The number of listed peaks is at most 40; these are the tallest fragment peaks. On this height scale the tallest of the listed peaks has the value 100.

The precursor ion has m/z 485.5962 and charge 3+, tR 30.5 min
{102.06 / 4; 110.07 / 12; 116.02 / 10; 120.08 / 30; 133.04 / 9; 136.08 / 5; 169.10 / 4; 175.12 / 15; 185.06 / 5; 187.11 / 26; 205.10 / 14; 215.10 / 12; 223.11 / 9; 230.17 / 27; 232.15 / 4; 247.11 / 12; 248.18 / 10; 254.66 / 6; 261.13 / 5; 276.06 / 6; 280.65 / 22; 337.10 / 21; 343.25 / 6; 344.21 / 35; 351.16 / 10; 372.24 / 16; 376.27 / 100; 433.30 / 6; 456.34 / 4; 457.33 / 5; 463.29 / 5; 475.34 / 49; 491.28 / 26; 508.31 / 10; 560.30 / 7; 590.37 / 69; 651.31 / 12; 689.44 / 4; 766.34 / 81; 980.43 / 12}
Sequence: [TMT6plex]-NFC[Carbamidomethyl]DVDVK[TMT6plex] - 0.99
Calculated monoisotopic mass: 1453.7641 Da; Precursor error: +1.8 ppm; Intensity explained: 70%; Cleavages seen: 7 of 7; Protein's organism: Oceanidesulfovibrio marinus; Order taken from the database: none
Annotation: y1 at 376.27 | b4 at 766.34 | y3 at 590.37 | y2 at 475.34 | b1 at 344.21 | immonium F at 120.08 | whole tag at 230.17 | int(DV-CO) at 187.11 | b2 at 491.28 | b6 at 980.43 | b3 at 651.31 | int(DV) at 215.10 | immonium C(cam) at 133.04 | int(C[Carbamidomethyl]D) at 276.06 | a2 at 463.29 | y2-H2O at 457.33 | y4 at 689.44

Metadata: Sample from Oceanidesulfovibrio marinus. Cells lysed by sonication in 8 M urea; reduced, alkylated, trypsin digested; TMT labelled, pooled; high-pH reverse-phase fractionation; nanoLC-MS/MS on Q Exactive Plus, NSI positive mode, data-dependent acquisition. Recorded for this sample: run type: fraction series; strain: CS1; material: cells. The enzyme used for digestion was trypsin. Mass spectrometer Q Exactive Plus, fragmentation HCD.